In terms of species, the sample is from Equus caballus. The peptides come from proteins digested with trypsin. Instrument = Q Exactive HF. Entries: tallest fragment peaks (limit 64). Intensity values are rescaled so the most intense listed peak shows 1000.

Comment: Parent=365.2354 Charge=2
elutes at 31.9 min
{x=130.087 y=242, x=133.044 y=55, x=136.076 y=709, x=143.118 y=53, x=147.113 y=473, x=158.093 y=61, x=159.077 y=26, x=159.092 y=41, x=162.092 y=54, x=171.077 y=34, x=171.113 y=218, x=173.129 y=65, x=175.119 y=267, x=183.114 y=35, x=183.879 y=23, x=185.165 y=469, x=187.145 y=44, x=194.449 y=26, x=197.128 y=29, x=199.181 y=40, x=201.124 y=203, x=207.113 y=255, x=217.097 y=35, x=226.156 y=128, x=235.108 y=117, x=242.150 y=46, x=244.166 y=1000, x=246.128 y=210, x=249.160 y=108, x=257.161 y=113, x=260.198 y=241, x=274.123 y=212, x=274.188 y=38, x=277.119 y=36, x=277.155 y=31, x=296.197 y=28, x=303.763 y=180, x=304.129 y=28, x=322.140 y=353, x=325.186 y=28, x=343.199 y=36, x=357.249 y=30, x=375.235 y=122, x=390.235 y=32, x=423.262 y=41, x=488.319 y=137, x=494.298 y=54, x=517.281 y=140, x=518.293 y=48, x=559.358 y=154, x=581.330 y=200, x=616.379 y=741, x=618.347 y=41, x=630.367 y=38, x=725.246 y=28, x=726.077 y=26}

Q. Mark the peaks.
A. 175.119: y1 +R | 274.188: y2 +V | 375.235: y3 +T | 488.319: y4 +L | 559.358: y5 +A | 616.379: y6 +G | 171.113: b2 +IG | 242.150: b3 +A | 158.093: y1-NH3 | 257.161: y2-NH3 | 143.118: a2 | 343.199: internal GALT

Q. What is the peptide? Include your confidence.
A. IGALTVR
P(correct): 99%